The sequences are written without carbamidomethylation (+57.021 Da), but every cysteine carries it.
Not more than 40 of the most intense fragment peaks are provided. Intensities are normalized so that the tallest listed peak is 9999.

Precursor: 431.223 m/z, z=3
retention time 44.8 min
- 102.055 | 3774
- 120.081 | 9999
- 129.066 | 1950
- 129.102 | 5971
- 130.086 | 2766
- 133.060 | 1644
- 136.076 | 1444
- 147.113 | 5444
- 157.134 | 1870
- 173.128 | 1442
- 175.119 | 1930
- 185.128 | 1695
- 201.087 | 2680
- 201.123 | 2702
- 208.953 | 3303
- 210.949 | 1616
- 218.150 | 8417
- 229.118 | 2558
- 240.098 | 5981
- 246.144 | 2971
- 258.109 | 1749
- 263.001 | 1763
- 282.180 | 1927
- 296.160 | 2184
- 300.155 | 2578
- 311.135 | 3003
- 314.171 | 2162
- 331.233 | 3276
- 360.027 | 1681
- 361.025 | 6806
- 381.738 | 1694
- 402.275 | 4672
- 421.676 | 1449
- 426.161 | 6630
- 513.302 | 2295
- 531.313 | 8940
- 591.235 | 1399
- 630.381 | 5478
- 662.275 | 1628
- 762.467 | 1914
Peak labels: y1 +K at 147.113, y2 +A at 218.150, y3 +L at 331.233, y4 +A at 402.275, y5 +E at 531.313, y6 +V at 630.381, b2 +EQ at 258.109, b5 +ADF at 591.235, b6 +A at 662.275, y1-H2O at 129.102, y1-NH3 at 130.086, y2-NH3 at 201.123, y5-H2O at 513.302, b2-H2O at 240.098, b3-H2O at 311.135, b4-H2O at 426.161, a1 at 102.055, AL-CO internal at 157.134, AL internal at 185.128, EA internal at 201.087, VE internal at 229.118, EAL-H2O internal at 296.160, AVE internal at 300.155, EAL internal at 314.171, immonium F at 120.081
Candidate sequences:
1) EQADFAVEALAK	firm
Mods: none
Formula: C57H90N14O20
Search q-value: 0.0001
Protein's organism: Mus musculus
Residues whose order the peaks leave open: E1-Q2, A3-F5

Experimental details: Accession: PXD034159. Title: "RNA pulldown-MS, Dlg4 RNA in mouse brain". The origin of the sample is Mus musculus. Sample details: material: brain lysate; extract: RNA pulldown eluate (biotin elution). Cleavage enzyme: trypsin. These spectra were measured on Q Exactive HF.